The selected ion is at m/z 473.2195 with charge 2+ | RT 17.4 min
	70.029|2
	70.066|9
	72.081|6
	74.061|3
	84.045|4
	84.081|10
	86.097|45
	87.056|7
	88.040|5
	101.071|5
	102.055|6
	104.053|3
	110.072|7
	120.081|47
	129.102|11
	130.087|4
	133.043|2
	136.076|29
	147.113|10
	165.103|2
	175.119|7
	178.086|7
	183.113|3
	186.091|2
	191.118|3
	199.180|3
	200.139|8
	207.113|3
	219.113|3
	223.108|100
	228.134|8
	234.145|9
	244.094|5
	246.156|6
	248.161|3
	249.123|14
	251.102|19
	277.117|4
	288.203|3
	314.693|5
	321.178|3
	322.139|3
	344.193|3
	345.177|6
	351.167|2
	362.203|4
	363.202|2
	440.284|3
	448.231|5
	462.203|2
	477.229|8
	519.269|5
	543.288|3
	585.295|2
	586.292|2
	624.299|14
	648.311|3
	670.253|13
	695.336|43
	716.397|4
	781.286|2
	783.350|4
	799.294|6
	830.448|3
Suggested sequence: SYAFDQSK
Chance of being right: 0.99
Other contenders: none in contention
Formula: C42H60N10O15 | Calculated monoisotopic mass: 944.4240 Da | Explained intensity: 60% | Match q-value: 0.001 | Residues the ladder does not order: S1-Y2
Explained peaks:
mz,ion
223.108,a2+
120.081,Imm-F
695.336,y6+
136.076,Imm-Y
251.102,b2+
624.299,y5+
129.102,y1-H2O+
147.113,y1+
84.081,Imm-K-NH3
234.145,y2+
477.229,y4+
345.177,y3-NH3+
101.071,Imm-Q
88.040,Imm-D
244.094,int DQ
84.045,Imm-Q-NH3
362.203,y3+
130.087,y1-NH3+
219.113,int AF
191.118,int AF-CO
322.139,b3+
344.193,y3-H2O+

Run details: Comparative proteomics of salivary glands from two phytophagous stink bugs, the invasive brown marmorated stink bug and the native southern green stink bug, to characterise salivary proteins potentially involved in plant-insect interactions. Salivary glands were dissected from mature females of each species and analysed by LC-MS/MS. Salivary glands of four mature females per species dissected, sonicated in extraction buffer, centrifuged; reduced, alkylated, 2D Clean-Up Kit, in-solution trypsin digestion; nanoLC-ESI Q Exactive Plus, positive mode. Conditions of this sample: material: salivary glands (mature females); extract: soluble protein, trypsin digest. The digesting enzyme was trypsin. Data acquired on Q Exactive Plus.